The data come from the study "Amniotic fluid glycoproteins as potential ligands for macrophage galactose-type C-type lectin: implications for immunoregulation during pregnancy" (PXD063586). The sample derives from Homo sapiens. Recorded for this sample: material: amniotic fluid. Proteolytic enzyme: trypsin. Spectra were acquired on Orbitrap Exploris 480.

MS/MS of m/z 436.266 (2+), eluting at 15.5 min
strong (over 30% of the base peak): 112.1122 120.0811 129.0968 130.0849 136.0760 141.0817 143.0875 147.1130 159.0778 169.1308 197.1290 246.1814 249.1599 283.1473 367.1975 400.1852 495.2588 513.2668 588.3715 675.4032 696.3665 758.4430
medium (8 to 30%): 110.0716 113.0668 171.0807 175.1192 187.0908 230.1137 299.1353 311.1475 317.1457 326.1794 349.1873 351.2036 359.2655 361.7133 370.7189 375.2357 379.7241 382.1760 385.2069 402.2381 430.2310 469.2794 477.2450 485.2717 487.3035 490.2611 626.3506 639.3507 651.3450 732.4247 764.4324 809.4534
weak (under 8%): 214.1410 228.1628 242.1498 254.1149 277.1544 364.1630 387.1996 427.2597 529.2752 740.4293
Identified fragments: 147.1130 [y1 +K]; 246.1814 [y2 +V]; 359.2655 [y3 +I]; 588.3715 [y5 +TQ]; 675.4032 [y6 +S]; 732.4247 [y7 +G]; 197.1290 [b2 +(+26)-LG]; 385.2069 [b4 +ST]; 513.2668 [b5 +Q]; 626.3506 [b6 +I]; 130.0849 [y1-NH3]; 367.1975 [b4-H2O]; 495.2588 [b5-H2O]; 112.1122 [a1]; 169.1308 [a2]; 485.2717 [a5]; 427.2597 [prec-H2O 2+]; 299.1353 [int(STQ-H2O)]; 317.1457 [int(STQ)]; 430.2310 [int(STQI)]
Putative peptide: (+26)-LGSTQIVK, probability 70%